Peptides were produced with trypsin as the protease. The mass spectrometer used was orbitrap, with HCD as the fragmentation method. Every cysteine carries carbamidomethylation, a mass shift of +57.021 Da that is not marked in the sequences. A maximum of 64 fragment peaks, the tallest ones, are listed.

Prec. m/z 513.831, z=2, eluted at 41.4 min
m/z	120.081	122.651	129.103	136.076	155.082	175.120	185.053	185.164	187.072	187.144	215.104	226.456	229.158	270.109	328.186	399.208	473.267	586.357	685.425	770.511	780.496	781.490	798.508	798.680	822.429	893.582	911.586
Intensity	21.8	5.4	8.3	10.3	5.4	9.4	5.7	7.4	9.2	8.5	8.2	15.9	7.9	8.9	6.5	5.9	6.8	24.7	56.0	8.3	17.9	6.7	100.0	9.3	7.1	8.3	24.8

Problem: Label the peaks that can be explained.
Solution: 229.158 [y2], 473.267 [b5], 586.357 [b6], 685.425 [b7], 798.508 [b8], 911.586 [b9], 780.496 [b8-H2O], 781.490 [b8-NH3], 893.582 [b9-H2O], 770.511 [a8]

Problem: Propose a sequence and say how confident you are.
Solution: KTVGSIVLIP (prob. 99%)

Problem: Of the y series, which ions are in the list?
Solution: y2.

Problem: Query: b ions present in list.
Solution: b5, b6, b7, b8 and b9.